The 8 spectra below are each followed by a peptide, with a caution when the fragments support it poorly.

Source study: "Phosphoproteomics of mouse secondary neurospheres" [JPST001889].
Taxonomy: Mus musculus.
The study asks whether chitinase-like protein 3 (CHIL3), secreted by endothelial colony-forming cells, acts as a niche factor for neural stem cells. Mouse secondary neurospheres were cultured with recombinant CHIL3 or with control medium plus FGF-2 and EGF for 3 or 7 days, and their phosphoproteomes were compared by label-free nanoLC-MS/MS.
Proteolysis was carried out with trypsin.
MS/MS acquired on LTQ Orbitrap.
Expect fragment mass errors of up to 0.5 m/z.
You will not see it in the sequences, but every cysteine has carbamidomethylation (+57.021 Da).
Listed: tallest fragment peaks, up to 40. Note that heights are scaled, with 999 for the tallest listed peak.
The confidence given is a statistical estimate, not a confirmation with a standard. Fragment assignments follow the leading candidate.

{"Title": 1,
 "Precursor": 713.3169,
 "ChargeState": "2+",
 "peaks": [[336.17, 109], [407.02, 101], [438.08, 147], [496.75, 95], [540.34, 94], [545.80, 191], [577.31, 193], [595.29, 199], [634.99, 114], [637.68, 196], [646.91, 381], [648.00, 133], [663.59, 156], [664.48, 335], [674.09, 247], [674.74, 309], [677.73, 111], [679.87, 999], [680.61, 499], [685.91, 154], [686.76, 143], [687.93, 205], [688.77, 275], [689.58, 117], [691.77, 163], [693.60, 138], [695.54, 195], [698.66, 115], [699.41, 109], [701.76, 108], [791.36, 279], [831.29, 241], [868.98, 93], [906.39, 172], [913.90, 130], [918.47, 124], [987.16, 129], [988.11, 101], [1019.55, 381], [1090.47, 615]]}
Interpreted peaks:
336.17  y3+
407.02  y4+
831.29  y8+
918.47  y9+
595.29  b5+
791.36  b7+
906.39  b8+
1019.55  b9+
1090.47  b10+
545.80  b10++
646.91  b12++
577.31  b5-H2O+
496.75  b10-H3PO4++
540.34  b11-H3PO4++
664.48  parent-H3PO4++
Sequence: RAS(+79.97)LSPVDLASDD [60%]; RASLS(+79.97)PVDLASDD [35%]

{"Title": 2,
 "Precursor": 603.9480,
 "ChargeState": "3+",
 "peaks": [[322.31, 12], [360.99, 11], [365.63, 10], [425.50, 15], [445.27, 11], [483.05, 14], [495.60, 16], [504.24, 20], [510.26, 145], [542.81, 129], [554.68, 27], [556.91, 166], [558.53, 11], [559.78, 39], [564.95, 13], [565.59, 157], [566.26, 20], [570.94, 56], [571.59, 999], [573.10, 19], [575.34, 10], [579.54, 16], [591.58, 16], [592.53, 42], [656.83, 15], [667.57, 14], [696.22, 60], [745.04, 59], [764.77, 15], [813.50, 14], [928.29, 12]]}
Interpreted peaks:
745.04  y12++
542.81  y13+++
696.22  y12-H3PO4++
510.26  y13-H3PO4+++
571.59  parent-H3PO4+++
Sequence: ALHGAQTS(+79.97)DEERFLR [95%]
PTMs: phosphorylation on S8; Cleavages seen: 2 of 14; Residues whose order the peaks leave open: A1-L2, G4-R15

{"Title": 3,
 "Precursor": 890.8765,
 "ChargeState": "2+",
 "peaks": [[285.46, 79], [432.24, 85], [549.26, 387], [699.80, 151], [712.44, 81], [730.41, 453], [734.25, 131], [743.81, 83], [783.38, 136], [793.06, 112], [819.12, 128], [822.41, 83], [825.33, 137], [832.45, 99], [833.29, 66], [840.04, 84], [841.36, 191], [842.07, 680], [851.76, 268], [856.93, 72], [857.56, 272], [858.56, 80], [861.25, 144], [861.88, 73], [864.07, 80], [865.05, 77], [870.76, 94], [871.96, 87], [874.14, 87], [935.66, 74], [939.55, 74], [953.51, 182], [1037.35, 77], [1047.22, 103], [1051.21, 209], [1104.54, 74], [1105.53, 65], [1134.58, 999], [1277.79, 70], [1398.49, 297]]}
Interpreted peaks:
730.41  y6+
1037.35  y9+
1134.58  y10+
1398.49  y12+
699.80  y12++
783.38  y13++
841.36  b7+
1051.21  b9+
712.44  y6-H2O+
825.33  y7-H2O+
734.25  y13-H3PO4++
549.26  b5-H3PO4+
953.51  b9-H3PO4+
842.07  parent-H3PO4++
Sequence: SQS(+79.97)PS(+79.97)PPPLPEDLEK [98%]
PTMs: phosphorylation on S3 and phosphorylation on S5; Cleavages seen: 6 of 14; Residues whose order the peaks leave open: S1-Q2, P4-S5, P8-L9, P10-K15

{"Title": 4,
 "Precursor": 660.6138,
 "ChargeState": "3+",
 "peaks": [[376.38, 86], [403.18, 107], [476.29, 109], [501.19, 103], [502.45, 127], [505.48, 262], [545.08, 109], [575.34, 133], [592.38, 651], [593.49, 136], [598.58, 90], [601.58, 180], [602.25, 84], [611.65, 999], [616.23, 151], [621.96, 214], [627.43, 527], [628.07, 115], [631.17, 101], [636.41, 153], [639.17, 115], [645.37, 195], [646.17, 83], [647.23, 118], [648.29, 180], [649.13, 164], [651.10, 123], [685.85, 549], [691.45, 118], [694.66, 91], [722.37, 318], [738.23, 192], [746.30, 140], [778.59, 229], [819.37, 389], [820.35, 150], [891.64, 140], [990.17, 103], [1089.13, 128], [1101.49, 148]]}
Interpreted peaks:
376.38  y3+
505.48  y4+
592.38  y5+
691.45  y6+
778.59  y7+
891.64  y8+
645.37  b12++
575.34  y5-NH3+
636.41  b12-H2O++
685.85  b13-H2O++
628.07  parent-H3PO4+++
593.49  y5+ 13C
Sequence: DSSTS(+79.97)PGDYVLSVSENSR [75%]; DSS(+79.97)TSPGDYVLSVSENSR [5%]

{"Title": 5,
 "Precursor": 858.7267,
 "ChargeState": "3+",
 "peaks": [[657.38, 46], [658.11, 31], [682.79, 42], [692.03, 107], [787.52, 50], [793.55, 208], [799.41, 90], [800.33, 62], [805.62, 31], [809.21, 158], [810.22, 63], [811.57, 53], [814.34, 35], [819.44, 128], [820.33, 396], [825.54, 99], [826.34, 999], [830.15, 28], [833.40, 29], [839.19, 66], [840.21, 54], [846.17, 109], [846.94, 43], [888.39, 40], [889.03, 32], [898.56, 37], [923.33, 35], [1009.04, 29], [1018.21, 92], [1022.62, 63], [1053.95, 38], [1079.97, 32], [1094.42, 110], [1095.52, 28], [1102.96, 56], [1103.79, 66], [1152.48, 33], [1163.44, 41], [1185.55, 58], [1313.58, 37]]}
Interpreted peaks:
799.41  y7+
1094.42  y10+
1079.97  y19++
923.33  b9+
1022.62  b10+
1185.55  b11+
1313.58  b12+
657.38  b12++
888.39  b16++
1018.21  b19++
1163.44  y11-H3PO4+
692.03  b13-H3PO4++
1102.96  b21-H3PO4++
826.34  parent-H3PO4+++
1095.52  y10+ 13C
Sequence: AKTDHGAEIVYKS(+79.97)PVVSGDTS(+79.97)PR [75%]; AKTDHGAEIVYKS(+79.97)PVVS(+79.97)GDTSPR [15%]; AKTDHGAEIVYKS(+79.97)PVVSGDT(+79.97)SPR [5%]

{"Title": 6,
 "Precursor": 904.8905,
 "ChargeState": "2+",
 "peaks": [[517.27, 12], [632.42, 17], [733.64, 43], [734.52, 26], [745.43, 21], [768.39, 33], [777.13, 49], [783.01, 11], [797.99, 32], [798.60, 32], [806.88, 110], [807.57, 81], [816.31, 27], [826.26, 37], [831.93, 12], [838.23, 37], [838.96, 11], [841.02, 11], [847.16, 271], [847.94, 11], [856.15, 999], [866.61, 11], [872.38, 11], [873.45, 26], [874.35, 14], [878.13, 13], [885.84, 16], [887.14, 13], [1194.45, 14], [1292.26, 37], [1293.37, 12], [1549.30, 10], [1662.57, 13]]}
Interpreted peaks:
517.27  y4+
745.43  y6+
873.45  y7+
826.26  y13++
1292.26  b11+
733.64  y12-H3PO4++
777.13  y13-H3PO4++
838.23  b8-H3PO4+
1194.45  b11-H3PO4+
856.15  parent-H3PO4++
874.35  y7+ 13C
1293.37  b11+ 13C
Sequence: SASQS(+79.97)S(+79.97)LDKLDQELK [40%]; SAS(+79.97)QSS(+79.97)LDKLDQELK [25%]; SAS(+79.97)QS(+79.97)SLDKLDQELK [20%]; S(+79.97)ASQSS(+79.97)LDKLDQELK [5%]

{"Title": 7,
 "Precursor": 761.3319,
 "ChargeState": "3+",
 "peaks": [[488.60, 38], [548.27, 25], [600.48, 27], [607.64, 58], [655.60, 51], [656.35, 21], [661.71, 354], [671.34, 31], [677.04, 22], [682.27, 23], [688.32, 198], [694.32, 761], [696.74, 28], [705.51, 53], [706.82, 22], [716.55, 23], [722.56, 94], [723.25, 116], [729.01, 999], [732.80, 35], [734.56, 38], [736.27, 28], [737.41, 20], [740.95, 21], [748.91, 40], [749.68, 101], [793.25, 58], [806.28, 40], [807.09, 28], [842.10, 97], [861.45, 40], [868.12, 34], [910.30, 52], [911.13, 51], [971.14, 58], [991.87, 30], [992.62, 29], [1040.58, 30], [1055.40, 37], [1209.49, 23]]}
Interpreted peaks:
548.27  y5+
677.04  y12++
705.51  y13++
806.28  y15++
842.10  y16++
1040.58  y19++
694.32  y19+++
671.34  b6+
868.12  b16++
1209.49  b12-H3PO4+
971.14  b19-H3PO4++
661.71  y18+++ or y19-H3PO4+++
688.32  y19-H2O+++ or y19-NH3+++
729.01  parent-H3PO4+++
Sequence: SDPYHATTGPLS(+79.97)PSKDCGSPK [50%]; SDPYHATTGPLSPS(+79.97)KDCGSPK [40%]; SDPYHATTGPLSPSKDCGS(+79.97)PK [10%]

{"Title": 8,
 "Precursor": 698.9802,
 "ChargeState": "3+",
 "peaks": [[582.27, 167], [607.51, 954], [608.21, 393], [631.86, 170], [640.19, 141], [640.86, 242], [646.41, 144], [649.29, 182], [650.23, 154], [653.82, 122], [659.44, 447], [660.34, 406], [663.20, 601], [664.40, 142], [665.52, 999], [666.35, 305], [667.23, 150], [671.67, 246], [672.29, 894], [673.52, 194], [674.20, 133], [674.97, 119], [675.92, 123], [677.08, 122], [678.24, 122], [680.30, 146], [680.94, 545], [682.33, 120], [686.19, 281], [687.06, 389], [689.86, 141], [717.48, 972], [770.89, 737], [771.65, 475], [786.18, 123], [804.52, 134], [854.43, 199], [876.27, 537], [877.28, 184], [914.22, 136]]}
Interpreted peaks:
717.48  y7+
804.52  y8+
914.22  b8+
646.41  b11++
640.86  b12-H3PO4++
Sequence: SKS(+79.97)DSDTLFETSPSSVATR [20%]; SKSDS(+79.97)DTLFETSPSSVATR [15%]; S(+79.97)KSDSDTLFETSPSSVATR [15%]; SKSDSDT(+79.97)LFETSPSSVATR [5%]